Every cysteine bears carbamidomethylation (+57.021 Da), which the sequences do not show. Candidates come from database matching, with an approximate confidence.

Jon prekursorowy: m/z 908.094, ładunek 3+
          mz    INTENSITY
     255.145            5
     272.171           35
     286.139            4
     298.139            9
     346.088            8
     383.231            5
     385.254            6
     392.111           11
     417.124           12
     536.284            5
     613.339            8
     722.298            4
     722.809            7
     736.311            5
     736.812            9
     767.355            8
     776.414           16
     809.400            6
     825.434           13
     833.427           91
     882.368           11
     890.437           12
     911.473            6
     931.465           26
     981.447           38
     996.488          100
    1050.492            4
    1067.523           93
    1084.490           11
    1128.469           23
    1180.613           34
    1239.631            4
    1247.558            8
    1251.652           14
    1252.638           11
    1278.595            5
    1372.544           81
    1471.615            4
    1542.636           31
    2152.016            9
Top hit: ADVLHACDVM(+15.99)EDVAIAYGYNNLPR, 99%
Elemental formula: C117H180N32O39S2
Ion assignments:
y8 996.488
y9 1067.523
y7 833.427
b12 1372.544
b9 981.447
y2 272.171
y10 1180.613
b14 1542.636
b10 1128.469
y6 776.414
y11 1251.652
b8 882.368
int(M(+15.99)ED) 392.111
b7 767.355
y5 613.339
y3 385.254
b5 536.284
b13²⁺ 736.311
y2-NH3 255.145
y9-NH3 1050.492
b13 1471.615
b3 286.139

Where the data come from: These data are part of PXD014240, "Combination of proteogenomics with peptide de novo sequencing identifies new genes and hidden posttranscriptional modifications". In terms of species, the sample is from Sordaria macrospora. Sample details: strain: R19027 (wild type); genotype: wild type; genome: PRJNA391581; material: mycelium; time: 7 days; medium: BMM liquid medium; method: trypsin digestion, pH 8. The protease here was trypsin.